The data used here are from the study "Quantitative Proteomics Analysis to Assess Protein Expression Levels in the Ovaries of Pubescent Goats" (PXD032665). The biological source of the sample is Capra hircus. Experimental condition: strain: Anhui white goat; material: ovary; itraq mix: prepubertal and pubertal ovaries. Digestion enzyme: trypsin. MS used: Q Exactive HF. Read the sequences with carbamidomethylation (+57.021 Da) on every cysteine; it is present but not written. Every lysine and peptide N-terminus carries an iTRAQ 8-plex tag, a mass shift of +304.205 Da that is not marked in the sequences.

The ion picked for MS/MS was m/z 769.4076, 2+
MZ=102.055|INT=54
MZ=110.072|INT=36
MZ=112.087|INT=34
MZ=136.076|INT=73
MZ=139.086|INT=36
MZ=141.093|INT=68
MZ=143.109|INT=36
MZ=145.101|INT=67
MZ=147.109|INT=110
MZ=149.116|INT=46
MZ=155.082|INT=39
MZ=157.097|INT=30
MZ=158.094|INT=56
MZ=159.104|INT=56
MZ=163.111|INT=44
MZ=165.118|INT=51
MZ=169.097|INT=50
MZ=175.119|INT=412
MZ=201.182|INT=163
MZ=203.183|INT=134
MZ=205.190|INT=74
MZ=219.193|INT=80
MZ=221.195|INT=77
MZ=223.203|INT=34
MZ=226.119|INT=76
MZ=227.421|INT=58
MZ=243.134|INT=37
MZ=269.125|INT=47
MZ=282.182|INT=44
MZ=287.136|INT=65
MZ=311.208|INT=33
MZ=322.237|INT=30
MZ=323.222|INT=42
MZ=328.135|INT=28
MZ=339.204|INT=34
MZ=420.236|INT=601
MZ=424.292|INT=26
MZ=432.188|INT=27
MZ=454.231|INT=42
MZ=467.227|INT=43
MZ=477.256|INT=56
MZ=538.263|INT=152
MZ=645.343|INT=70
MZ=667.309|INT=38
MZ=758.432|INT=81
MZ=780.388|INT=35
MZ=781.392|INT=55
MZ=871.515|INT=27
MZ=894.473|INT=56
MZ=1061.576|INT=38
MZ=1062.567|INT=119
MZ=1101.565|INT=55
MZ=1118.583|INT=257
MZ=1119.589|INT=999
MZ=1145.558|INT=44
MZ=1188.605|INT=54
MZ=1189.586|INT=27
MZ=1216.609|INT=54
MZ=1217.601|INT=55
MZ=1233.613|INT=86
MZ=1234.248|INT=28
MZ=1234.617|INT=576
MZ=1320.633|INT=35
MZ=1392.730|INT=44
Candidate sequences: {"N(+0.98)GPALLEAYER": "very strong, 99%"}
Modified residues: deamidation on N1; Calculated monoisotopic mass: 1536.8091 Da; Precursor mass error: -5.5 ppm; Intensity explained: 38%; Bonds covered: 8 of 10; Precursor neutral mass: 1536.801 Da; Stretches of unproven order: P3-A4, Y9-E10
Peaks accounted for:
| m/z | ion |
|---|---|
| 175.12 | y1 |
| 467.23 | y3 |
| 538.26 | y4 |
| 667.31 | y5 |
| 780.39 | y6 |
| 1061.58 | y9 |
| 1118.58 | y10 |
| 420.24 | b1 |
| 477.26 | b2 |
| 645.34 | b4 |
| 758.43 | b5 |
| 871.52 | b6 |
| 158.09 | y1-NH3 |
| 287.14 | y2-NH3 |
| 1101.57 | y10-NH3 |
| 226.12 | int(GPA) |
| 282.18 | int(PAL) |
| 339.20 | int(GPAL) |
| 102.06 | E immonium |
| 112.09 | R-NH3 immonium |
| 136.08 | Y immonium |